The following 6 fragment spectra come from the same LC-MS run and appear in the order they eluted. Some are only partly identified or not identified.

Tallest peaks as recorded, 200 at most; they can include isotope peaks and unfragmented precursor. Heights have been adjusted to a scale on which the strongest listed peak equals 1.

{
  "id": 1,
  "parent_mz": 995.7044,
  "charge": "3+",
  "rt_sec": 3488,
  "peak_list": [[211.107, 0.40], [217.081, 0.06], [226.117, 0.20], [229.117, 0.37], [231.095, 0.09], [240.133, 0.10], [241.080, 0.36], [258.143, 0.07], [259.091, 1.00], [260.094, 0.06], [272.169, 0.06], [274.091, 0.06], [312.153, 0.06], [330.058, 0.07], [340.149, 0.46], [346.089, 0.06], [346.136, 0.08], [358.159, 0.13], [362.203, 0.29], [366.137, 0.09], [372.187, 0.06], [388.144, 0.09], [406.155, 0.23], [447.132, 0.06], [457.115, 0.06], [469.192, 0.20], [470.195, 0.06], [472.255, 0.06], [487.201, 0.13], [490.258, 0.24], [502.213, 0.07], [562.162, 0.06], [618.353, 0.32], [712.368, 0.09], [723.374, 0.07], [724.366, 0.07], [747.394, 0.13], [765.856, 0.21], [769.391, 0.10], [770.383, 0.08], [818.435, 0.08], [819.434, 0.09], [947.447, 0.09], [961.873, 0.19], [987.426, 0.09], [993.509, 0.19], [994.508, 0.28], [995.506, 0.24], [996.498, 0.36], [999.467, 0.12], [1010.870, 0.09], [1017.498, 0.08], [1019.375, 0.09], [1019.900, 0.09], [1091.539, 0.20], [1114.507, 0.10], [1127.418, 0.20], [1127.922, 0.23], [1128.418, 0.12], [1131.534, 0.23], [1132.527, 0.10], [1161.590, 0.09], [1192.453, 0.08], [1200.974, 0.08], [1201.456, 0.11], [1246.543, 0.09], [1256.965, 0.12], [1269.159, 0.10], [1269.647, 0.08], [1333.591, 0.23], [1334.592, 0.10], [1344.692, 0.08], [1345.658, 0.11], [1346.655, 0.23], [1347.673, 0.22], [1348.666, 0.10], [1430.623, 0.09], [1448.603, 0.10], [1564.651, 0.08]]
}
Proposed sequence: EVEEFSEDDDEDDSDDS(+79.97)EAEKQSQK
Reliability: highly likely, 85%
Mods: phosphorylation on S17
Protein: WW domain-binding protein 11 (WBP11, F6S9X4)
Position in protein: 348-372
Organism: Macaca mulatta
Residues whose order the peaks leave open: E1-V2, F5-D8, D9-E18, S23-K25
Fragment annotation: b2-18 = 211.11 | SE internal = 217.08 | b2 = 229.12 | EE-28 internal = 231.10 | EE-18 internal = 241.08 | y2-17 = 258.14 | EE internal = 259.09 | EE internal iso1 = 260.09 | b3-18 = 340.15 | DDD internal = 346.09 | b3 = 358.16 | y3 = 362.20 | SEDD internal = 447.13 | b4-18 = 469.19 | b4-18 iso1 = 470.20 | y4-18 = 472.26 | b4 = 487.20 | y4 = 490.26 | y5 = 618.35 | y6 = 747.39 | y7 = 818.44 | y17-98^2 = 961.87 | y17^2 = 1010.87 | y18-98^2 = 1019.38 | y20-98^2 = 1127.42 | y20-98^2 iso1 = 1127.92 | y20-98^2 iso2 = 1128.42 | y10-98 = 1131.53 | y10-98 iso1 = 1132.53 | y11-98 = 1246.54 | y12-98 = 1333.59 | y12-98 iso1 = 1334.59 | y13-98 = 1448.60

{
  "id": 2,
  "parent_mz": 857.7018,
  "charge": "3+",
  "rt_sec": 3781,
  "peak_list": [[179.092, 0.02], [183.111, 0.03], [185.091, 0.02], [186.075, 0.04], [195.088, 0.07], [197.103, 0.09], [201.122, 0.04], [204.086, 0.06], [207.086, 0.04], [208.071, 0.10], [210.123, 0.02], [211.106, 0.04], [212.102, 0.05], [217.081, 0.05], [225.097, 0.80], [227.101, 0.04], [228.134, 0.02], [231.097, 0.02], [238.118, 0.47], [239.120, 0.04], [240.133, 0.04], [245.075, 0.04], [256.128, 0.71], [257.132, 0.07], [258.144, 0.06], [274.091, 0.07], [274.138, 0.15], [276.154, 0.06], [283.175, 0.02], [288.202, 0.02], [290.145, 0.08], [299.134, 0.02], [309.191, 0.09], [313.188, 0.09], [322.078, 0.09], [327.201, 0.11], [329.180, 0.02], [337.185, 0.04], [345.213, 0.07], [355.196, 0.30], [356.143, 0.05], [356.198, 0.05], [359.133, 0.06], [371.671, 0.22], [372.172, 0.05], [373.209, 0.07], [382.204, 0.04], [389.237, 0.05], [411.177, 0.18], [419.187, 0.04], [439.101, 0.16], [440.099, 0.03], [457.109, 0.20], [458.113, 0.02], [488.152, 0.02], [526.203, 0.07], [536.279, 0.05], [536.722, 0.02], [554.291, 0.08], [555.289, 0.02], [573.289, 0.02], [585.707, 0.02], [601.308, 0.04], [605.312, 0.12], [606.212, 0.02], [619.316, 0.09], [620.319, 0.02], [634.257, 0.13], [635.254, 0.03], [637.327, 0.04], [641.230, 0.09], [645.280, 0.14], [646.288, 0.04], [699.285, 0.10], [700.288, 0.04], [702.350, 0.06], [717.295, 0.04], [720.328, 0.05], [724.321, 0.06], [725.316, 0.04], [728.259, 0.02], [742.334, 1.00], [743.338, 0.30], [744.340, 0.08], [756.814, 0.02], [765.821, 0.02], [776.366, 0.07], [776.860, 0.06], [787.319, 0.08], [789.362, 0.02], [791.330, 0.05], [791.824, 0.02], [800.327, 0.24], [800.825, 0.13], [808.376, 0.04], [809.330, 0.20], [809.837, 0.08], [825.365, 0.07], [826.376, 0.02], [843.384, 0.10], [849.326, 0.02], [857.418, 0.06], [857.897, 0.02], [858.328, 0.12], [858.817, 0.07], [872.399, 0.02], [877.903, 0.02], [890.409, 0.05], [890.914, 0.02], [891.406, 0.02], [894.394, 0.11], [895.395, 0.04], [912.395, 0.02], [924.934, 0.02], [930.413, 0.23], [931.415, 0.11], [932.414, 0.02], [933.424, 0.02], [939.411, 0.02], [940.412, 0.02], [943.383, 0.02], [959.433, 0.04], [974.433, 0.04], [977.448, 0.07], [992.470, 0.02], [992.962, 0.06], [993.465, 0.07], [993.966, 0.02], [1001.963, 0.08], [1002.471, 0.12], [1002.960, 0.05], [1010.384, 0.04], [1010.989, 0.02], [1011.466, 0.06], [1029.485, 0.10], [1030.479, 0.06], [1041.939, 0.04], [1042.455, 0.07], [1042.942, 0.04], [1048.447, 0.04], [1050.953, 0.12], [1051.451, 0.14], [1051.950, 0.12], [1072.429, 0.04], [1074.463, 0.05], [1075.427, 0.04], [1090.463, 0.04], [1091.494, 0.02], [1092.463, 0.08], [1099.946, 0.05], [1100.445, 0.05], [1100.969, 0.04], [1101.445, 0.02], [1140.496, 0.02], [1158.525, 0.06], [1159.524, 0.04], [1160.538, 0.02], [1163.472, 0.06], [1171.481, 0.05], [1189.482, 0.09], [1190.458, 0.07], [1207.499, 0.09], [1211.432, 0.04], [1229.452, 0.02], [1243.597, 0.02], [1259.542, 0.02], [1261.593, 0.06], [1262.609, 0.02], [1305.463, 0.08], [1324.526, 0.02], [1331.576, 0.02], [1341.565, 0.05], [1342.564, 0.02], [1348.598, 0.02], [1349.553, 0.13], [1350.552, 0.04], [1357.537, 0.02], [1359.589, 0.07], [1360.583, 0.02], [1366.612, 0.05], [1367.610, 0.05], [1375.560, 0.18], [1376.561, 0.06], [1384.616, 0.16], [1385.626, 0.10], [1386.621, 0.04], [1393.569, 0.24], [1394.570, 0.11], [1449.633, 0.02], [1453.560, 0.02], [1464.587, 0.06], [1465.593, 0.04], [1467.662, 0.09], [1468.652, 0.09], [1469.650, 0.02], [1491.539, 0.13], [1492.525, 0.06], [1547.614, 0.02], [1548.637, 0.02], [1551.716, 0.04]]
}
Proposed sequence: ATTVPGS(+79.97)PSKT(+79.97)PEEVSTPPEEDR
Reliability: more likely than not, 80%
Competing matches: ATTVPGS(+79.97)PS(+79.97)KTPEEVSTPPEEDR [less likely, 15%]
The peaks do not settle the modification site.
Fragment annotation, assuming the first: b3-18 = 256.13 | b3-18 iso1 = 257.13 | b3 = 274.14 | y2 = 290.15 | PSK internal = 313.19 | PGS(+79.97) internal = 322.08 | a4 = 345.21 | b4-18 = 355.20 | PEE internal = 356.14 | b4-18 iso1 = 356.20 | y6^2 = 371.67 | y6^2 iso1 = 372.17 | b4 = 373.21 | y3 = 419.19 | b12-17^2 = 634.26 | y5 = 645.28 | y5 iso1 = 646.29 | y6-18 = 724.32 | y6 = 742.33 | y6 iso1 = 743.34 | y6 iso2 = 744.34 | b8 = 791.33 | y7-18 = 825.37 | y7 = 843.38 | y8-18 = 912.40 | y8 = 930.41 | y8 iso1 = 931.42 | y8 iso2 = 932.41 | y16^2 = 939.41 | y9-18 = 1011.47 | y9 = 1029.49 | y9 iso1 = 1030.48 | y19-98^2 = 1050.95 | y19-98^2 iso1 = 1051.45 | y19-98^2 iso2 = 1051.95 | y19^2 = 1099.95 | y19^2 iso1 = 1100.45 | y10 = 1158.53 | y10 iso1 = 1159.52 | y10 iso2 = 1160.54 | y12-18 = 1366.61 | y12-18 iso1 = 1367.61 | y12 = 1384.62 | y12 iso1 = 1385.63 | y12 iso2 = 1386.62 | y13-98 = 1467.66 | y13-18 = 1547.61

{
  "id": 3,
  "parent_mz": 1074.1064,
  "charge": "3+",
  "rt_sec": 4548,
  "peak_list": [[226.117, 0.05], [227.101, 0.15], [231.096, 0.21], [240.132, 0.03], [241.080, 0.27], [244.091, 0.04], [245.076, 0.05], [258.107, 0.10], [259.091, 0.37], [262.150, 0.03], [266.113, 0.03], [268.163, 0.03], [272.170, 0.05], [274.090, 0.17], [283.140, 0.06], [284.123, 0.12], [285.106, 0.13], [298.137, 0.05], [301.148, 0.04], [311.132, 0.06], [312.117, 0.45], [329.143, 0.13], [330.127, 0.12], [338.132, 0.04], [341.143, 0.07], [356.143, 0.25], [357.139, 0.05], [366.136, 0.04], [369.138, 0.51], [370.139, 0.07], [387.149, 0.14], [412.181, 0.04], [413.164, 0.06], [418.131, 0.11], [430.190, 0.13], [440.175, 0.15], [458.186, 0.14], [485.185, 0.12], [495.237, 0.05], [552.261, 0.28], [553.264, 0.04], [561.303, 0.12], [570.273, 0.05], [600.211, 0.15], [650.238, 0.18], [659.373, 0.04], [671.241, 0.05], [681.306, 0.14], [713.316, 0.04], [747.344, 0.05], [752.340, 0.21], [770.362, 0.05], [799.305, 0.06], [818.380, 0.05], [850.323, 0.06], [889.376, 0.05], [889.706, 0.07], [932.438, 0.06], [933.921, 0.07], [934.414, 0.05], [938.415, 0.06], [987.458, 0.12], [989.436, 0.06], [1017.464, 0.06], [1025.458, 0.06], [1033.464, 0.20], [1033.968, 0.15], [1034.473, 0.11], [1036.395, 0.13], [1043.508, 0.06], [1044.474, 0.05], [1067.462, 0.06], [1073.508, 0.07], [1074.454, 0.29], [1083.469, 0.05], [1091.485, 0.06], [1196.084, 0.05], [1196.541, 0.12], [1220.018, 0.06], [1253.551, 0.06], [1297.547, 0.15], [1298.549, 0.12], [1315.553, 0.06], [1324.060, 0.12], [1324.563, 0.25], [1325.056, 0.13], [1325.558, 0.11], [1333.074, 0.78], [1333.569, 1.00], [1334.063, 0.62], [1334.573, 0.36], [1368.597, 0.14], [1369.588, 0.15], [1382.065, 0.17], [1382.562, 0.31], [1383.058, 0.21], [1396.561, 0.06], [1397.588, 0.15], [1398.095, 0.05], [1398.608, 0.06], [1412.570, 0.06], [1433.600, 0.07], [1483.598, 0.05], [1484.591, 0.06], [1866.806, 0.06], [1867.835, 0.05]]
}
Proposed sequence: EEAGAPEEEDAQGPTKADTEEWAEGGGHS(+79.97)R
Reliability: almost certain, 99%
Mods: phosphorylation on S29
Residues whose order the peaks leave open: P6-E21, A23-E24, G25-R30
Fragment annotation: GAP internal = 226.12 | PE internal = 227.10 | a2 = 231.10 | b2-18 = 241.08 | EGG internal = 244.09 | ED internal = 245.08 | EAG internal = 258.11 | b2 = 259.09 | QGP internal = 283.14 | APE internal = 298.14 | b3-18 = 312.12 | EAGA internal = 329.14 | b3 = 330.13 | PEE-18 internal = 338.13 | PEE internal = 356.14 | b4-18 = 369.14 | b4-18 iso1 = 370.14 | b4 = 387.15 | a5 = 430.19 | b5-18 = 440.18 | b5 = 458.19 | PEEE internal = 485.19 | y5-98 = 495.24 | y6-98 = 552.26 | y6-98 iso1 = 553.26 | PEEED internal = 600.21 | y6 = 650.24 | y7-98 = 681.31 | y8-98 = 752.34 | y8 = 850.32 | y18-98^2 = 933.92 | y9-98 = 938.42 | y20-98^2 = 1033.46 | y20-98^2 iso1 = 1033.97 | y20-98^2 iso2 = 1034.47 | y9 = 1036.40 | y10-98 = 1067.46 | y23-98^2 = 1220.02 | y12-98 = 1297.55 | y12-98 iso1 = 1298.55 | y25-98^2 = 1333.07 | y25-98^2 iso1 = 1333.57 | y25-98^2 iso2 = 1334.06 | y25-98^2 iso3 = 1334.57 | y26-98^2 = 1368.60 | y25^2 = 1382.07 | y25^2 iso1 = 1382.56 | y25^2 iso2 = 1383.06 | y13-98 = 1412.57

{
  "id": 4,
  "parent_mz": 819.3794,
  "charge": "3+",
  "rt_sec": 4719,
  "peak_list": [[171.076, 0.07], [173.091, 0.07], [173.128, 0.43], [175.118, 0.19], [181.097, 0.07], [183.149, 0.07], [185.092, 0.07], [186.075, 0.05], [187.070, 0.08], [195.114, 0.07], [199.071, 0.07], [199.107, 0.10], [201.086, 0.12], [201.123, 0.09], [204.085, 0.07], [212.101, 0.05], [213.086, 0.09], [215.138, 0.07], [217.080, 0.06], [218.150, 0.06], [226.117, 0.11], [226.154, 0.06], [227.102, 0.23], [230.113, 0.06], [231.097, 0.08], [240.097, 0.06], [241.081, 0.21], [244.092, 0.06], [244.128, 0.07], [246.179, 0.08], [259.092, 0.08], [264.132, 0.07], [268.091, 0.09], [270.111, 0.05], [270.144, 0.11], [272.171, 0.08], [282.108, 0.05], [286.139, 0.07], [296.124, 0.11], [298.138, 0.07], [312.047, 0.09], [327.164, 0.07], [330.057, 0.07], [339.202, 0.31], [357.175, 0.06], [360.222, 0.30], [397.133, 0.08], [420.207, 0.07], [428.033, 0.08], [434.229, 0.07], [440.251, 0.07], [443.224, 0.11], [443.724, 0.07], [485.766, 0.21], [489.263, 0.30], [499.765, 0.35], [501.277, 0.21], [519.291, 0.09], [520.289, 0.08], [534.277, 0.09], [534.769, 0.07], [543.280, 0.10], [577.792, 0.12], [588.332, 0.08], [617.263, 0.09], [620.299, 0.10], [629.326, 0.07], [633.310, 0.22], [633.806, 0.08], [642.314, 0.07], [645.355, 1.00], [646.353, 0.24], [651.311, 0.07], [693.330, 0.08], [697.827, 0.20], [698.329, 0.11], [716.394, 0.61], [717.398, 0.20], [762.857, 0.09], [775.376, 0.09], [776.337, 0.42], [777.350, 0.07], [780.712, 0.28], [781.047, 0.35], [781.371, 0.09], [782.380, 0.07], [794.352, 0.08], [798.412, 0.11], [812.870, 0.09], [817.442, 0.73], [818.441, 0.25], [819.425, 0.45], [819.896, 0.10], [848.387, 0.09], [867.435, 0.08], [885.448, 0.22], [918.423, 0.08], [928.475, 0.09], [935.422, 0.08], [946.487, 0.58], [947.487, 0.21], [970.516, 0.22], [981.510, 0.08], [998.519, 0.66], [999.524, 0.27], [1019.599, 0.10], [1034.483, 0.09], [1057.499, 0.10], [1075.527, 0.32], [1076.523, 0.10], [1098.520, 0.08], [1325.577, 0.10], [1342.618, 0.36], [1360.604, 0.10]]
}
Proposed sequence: KSERPEASLS(+79.97)SEEETAGVENVK
Reliability: about even, 50%
Competing matches: KSERPEASLSS(+79.97)EEETAGVENVK [about even, 45%]
The peaks do not settle the modification site.
Protein: Protein tyrosine phosphatase receptor type N2 (PTPRN2, F6UWH5)
Position in protein: 427-448
Organism: Macaca mulatta
Fragment annotation, assuming the first: b3^2 = 173.09 | SL-28 internal = 173.13 | SE-18 internal = 199.07 | b2-17 = 199.11 | EA internal = 201.09 | SL internal = 201.12 | TAG-18 internal = 212.10 | ET-18 internal = 213.09 | SE internal = 217.08 | PE internal = 227.10 | TAG internal = 230.11 | ET internal = 231.10 | EE-18 internal = 241.08 | EN internal = 244.09 | y2 = 246.18 | EE internal = 259.09 | GVE internal = 286.14 | PEA internal = 298.14 | b3-18 = 327.16 | AGVE internal = 357.18 | y3 = 360.22 | b8^2 = 443.22 | b8^2 iso1 = 443.72 | y4 = 489.26 | b9^2 = 499.77 | b4 = 501.28 | b10-98^2 = 534.28 | b11-98^2 = 577.79 | y5 = 588.33 | b12-98^2 = 642.31 | y6 = 645.36 | y6 iso1 = 646.35 | y7 = 716.39 | y7 iso1 = 717.40 | y14-18^2 = 777.35 | b7-17 = 781.37 | b7-17 iso1 = 782.38 | b7 = 798.41 | y8 = 817.44 | y8 iso1 = 818.44 | b8-18 = 867.44 | b8 = 885.45 | y9-18 = 928.48 | y9 = 946.49 | y9 iso1 = 947.49 | b9-17 = 981.51 | b9 = 998.52 | b9 iso1 = 999.52 | y10-18 = 1057.50 | y10 = 1075.53 | y10 iso1 = 1076.52 | y13-98 = 1360.60

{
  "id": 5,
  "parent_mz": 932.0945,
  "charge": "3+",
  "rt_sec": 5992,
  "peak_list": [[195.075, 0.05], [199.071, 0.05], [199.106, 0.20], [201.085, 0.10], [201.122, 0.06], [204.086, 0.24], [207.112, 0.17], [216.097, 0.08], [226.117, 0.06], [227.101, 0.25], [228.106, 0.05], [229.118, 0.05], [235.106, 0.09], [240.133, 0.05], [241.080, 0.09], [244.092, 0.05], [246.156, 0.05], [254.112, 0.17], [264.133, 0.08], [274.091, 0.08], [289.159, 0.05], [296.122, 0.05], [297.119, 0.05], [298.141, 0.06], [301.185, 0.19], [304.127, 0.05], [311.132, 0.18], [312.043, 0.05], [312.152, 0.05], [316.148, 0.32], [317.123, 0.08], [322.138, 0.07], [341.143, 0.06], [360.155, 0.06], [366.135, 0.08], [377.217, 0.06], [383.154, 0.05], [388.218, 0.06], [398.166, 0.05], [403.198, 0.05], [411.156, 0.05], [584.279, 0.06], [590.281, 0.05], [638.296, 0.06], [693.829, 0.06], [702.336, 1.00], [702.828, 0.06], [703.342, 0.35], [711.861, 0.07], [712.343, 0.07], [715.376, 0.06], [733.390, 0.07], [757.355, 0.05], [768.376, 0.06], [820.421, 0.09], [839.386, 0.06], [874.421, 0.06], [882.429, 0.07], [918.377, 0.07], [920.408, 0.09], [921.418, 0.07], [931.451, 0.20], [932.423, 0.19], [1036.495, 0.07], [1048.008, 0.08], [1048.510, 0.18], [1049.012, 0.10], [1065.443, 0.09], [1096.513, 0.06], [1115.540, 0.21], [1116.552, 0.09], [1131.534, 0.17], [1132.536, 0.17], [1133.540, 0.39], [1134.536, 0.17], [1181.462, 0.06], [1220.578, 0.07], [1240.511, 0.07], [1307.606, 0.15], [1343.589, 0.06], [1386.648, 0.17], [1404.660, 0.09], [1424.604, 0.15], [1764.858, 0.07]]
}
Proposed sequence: AYSYVASSS(+79.97)PPLSPSSPSESPTFSPGK
Reliability: less likely, 35%
Competing matches: AYSYVASSSPPLS(+79.97)PSSPSESPTFSPGK [less likely, 30%]; AYSYVASS(+79.97)SPPLSPSSPSESPTFSPGK [less likely, 10%]; AYSYVAS(+79.97)SSPPLSPSSPSESPTFSPGK [less likely, 10%]
The peaks do not settle the modification site.
Fragment annotation, assuming the first: a2 = 207.11 | b2 = 235.11 | y3 = 301.19 | b3-18 = 304.13 | b3 = 322.14 | y4 = 388.22 | b5 = 584.28 | y14-18^2 = 693.83 | y14^2 = 702.83 | y7-18 = 715.38 | y7 = 733.39 | y8 = 820.42 | y10 = 1036.50 | y11-18 = 1115.54 | y11-18 iso1 = 1116.55 | y11 = 1133.54 | y11 iso1 = 1134.54 | y12 = 1220.58 | y13 = 1307.61 | y14-18 = 1386.65 | y14 = 1404.66

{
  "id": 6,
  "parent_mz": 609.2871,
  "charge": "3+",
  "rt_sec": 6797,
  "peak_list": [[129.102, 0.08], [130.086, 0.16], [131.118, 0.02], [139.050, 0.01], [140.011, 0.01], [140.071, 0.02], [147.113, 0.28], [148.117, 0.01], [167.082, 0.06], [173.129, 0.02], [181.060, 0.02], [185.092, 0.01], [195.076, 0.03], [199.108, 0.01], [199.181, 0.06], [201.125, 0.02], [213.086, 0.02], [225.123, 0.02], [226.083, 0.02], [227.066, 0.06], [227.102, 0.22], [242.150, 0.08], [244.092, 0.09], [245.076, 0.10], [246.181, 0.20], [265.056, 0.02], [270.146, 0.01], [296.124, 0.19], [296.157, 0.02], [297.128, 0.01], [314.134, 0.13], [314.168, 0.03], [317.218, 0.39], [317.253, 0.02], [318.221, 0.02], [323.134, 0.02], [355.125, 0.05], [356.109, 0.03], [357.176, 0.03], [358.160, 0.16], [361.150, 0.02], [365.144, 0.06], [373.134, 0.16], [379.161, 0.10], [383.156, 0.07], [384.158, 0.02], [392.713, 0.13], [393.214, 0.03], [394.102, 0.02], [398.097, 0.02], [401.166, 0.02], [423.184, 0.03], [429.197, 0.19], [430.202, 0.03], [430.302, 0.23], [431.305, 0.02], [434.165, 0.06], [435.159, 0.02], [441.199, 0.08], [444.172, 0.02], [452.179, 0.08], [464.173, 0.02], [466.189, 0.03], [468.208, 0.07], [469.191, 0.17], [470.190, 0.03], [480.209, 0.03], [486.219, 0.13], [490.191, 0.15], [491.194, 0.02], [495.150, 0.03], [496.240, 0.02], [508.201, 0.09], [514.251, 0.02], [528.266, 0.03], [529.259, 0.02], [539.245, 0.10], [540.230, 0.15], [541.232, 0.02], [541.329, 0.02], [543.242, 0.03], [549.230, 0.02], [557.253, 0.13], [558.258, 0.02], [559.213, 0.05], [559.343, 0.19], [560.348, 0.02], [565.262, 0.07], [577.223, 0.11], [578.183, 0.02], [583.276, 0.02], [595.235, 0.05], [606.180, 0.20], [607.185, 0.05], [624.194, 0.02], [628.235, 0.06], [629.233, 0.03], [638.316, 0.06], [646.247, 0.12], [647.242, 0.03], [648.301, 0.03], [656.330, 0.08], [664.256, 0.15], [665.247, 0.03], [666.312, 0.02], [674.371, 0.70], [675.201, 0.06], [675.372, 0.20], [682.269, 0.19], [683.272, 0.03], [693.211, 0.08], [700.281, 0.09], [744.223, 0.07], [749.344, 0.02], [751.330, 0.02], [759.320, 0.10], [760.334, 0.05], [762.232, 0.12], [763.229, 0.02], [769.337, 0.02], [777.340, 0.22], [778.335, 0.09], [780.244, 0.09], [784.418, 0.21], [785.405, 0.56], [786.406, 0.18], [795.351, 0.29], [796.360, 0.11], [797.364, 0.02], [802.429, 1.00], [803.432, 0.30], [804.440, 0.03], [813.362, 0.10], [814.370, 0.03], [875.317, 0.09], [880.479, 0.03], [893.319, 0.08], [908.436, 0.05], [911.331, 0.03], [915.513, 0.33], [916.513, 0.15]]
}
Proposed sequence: ETS(+79.97)PESSLIQDEIAVK
Reliability: more likely than not, 80%
Competing matches: ET(+79.97)SPESSLIQDEIAVK [less likely, 15%]
The peaks do not settle the modification site.
Fragment annotation, assuming the first: y1-18 = 129.10 | y1-17 = 130.09 | y1 = 147.11 | y1 iso1 = 148.12 | PE-28 internal = 199.11 | b2-18 = 213.09 | DE-18 internal = 227.07 | PE internal = 227.10 | IQ internal = 242.15 | QD internal = 244.09 | DE internal = 245.08 | y2 = 246.18 | S(+79.97)P internal = 265.06 | PES-18 internal = 296.12 | PES-18 internal iso1 = 297.13 | PES internal = 314.13 | EIA internal = 314.17 | y3 = 317.22 | y3 iso1 = 318.22 | QDE-18 internal = 355.13 | IQD internal = 357.18 | DEI internal = 358.16 | QDE internal = 373.13 | y7-18^2 = 392.71 | y7-18^2 iso1 = 393.21 | S(+79.97)PE internal = 394.10 | b3 = 398.10 | PESS internal = 401.17 | DEIA internal = 429.20 | DEIA internal iso1 = 430.20 | y4 = 430.30 | y4 iso1 = 431.31 | IQDE internal = 486.22 | b4 = 495.15 | PESSL internal = 514.25 | y5-18 = 541.33 | y5 = 559.34 | y5 iso1 = 560.35 | b5-18 = 606.18 | b5-18 iso1 = 607.19 | b5 = 624.19 | y6 = 674.37 | y6 iso1 = 675.37 | b6-18 = 693.21 | b7-98 = 700.28 | b7-18 = 780.24 | y7-18 = 784.42 | y7-17 = 785.41 | y7-17 iso1 = 786.41 | y7 = 802.43 | y7 iso1 = 803.43 | y7 iso2 = 804.44 | b8-98 = 813.36 | b8-98 iso1 = 814.37 | b8-18 = 893.32 | b8 = 911.33 | y8 = 915.51 | y8 iso1 = 916.51

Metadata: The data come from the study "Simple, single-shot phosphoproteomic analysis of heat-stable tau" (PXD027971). The study's record names Macaca mulatta and Rattus norvegicus. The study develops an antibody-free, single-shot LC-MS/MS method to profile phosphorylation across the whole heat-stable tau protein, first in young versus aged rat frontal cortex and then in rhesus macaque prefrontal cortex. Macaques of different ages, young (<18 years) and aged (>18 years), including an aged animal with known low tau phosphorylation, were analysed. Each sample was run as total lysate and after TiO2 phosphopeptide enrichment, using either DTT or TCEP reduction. The sample: material: dorsolateral prefrontal cortex; time: 19.5 years of age; age group: aged, low tau phosphorylation; extract: heat-stable fraction, TiO2 phosphopeptide enrichment. The peptides come from proteins digested with trypsin. Instrument of acquisition: Q Exactive.